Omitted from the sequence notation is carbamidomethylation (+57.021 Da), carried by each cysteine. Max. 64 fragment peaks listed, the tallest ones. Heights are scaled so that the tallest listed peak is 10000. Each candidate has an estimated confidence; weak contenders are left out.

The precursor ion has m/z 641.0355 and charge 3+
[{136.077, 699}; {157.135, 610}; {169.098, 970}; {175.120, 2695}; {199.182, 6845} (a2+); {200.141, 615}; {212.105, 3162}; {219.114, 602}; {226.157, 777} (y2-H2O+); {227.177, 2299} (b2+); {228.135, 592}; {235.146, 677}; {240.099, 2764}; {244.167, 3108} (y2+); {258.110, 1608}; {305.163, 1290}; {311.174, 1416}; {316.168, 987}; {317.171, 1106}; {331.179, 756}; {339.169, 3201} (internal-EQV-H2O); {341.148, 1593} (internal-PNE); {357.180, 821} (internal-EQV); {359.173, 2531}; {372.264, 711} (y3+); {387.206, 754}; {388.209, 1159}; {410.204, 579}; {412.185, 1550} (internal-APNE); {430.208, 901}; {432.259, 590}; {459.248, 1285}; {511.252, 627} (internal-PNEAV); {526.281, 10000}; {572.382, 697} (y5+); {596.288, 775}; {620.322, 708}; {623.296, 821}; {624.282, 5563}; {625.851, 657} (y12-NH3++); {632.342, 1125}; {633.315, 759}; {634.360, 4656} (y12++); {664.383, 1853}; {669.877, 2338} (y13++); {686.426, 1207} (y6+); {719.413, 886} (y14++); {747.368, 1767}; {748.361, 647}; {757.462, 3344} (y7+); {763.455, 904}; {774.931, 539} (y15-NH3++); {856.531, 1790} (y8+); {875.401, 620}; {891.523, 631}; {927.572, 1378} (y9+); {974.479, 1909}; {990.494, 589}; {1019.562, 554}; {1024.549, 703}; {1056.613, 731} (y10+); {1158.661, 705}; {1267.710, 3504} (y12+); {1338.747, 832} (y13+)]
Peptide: LIEQVAPNEAVANSLKPK, confident, 99%
Intensity explained: 43%
Bond coverage: 12 of 17
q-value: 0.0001

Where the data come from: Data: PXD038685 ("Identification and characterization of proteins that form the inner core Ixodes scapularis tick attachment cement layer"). The study covers Ixodes scapularis and Oryctolagus cuniculus. Conditions of this sample: extract: urea protein extract, trypsin digest. Proteins were proteolysed with trypsin. Spectra from Q Exactive HF.